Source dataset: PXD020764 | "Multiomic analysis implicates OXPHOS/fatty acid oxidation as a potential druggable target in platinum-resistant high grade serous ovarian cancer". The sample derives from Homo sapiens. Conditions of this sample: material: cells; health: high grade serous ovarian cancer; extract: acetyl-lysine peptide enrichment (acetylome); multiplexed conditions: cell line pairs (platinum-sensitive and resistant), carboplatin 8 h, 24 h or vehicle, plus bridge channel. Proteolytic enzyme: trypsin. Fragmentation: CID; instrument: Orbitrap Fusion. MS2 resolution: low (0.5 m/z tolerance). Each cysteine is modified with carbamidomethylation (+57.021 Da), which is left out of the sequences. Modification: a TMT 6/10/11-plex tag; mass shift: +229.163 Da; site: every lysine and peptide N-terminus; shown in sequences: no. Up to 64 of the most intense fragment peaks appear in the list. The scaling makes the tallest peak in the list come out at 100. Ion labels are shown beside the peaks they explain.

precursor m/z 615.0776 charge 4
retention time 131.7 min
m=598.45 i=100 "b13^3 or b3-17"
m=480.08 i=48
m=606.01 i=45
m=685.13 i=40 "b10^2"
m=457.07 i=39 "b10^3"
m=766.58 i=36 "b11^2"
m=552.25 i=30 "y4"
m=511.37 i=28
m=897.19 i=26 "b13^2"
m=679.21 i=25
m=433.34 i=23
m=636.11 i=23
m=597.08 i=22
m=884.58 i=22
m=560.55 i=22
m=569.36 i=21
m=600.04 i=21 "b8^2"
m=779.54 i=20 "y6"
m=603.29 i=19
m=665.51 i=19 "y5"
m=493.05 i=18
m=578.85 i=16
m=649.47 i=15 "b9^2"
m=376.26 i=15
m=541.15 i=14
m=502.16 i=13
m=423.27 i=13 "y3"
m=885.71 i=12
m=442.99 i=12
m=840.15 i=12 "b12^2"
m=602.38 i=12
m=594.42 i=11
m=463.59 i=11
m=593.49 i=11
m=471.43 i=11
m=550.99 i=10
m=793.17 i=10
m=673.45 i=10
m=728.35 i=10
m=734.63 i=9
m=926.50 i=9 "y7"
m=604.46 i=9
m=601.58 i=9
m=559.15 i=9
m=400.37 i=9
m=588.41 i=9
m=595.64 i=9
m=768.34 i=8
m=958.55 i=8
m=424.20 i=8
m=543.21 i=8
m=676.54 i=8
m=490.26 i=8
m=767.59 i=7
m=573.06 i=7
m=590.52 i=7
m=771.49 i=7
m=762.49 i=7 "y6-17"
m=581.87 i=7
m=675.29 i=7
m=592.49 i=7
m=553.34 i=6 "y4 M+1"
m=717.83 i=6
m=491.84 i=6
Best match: RNDYVHALVAYFNIEFTR
Chance of being right: 0.99
Modified residues: only the fixed ones
Precursor error: +0.4 ppm
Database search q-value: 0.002
Protein match: Protein arginine N-methyltransferase 1 (PRMT1, Q99873)
Protein positions: 277-294
Taxon: Homo sapiens
Measured neutral mass: 2456.281 Da
Order not shown by the fragments: R1-L8, F16-R18